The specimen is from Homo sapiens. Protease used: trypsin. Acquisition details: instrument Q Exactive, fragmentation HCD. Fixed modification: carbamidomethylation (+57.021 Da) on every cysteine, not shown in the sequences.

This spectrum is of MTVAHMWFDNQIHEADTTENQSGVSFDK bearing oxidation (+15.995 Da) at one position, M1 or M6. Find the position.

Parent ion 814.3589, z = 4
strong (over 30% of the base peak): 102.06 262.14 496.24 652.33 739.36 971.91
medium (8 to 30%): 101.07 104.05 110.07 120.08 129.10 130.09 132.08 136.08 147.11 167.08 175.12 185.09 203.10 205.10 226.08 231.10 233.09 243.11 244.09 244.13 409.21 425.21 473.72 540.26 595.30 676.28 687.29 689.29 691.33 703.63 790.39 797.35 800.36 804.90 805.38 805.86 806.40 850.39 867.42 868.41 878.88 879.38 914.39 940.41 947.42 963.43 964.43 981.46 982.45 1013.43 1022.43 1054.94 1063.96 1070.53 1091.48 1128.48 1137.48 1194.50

There is a fit between b(2) at 233.09 and b(5) at 540.26 and M6, and none between b(2) at 233.09 and b(5) at 540.26 and M1. The position is M6, as in MTVAHM[Oxidation]WFDNQIHEADTTENQSGVSFDK.

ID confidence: confident, 98%
Assigned peaks:
101.07,immonium Q
102.06,immonium E
104.05,immonium M
110.07,immonium H
120.08,immonium F
129.10,y(1)-H2O
130.09,y(1)-NH3
147.11,y(1)
185.09,internal TT-H2O
203.10,internal TT
205.10,a(2)
226.08,internal EN-H2O
231.10,internal TE
233.09,b(2)
243.11,internal NQ
244.09,internal EN
244.13,y(2)-H2O
262.14,y(2)
409.21,y(3)
425.21,y(8)-H2O^2
496.24,y(4)
540.26,b(5)
595.30,y(5)
652.33,y(6)
687.29,b(6)
689.29,b(11)^2
739.36,y(7)
850.39,y(8)-NH3
867.42,y(8)
878.88,b(14)^2
879.38,b(14)^2 13C
914.39,b(15)^2
964.43,y(9)-NH3
971.91,b(16)^2
981.46,y(9)
1013.43,b(17)-H2O^2
1022.43,b(17)^2
1063.96,b(18)-H2O^2
1128.48,b(19)-H2O^2
1137.48,b(19)^2
1194.50,b(20)^2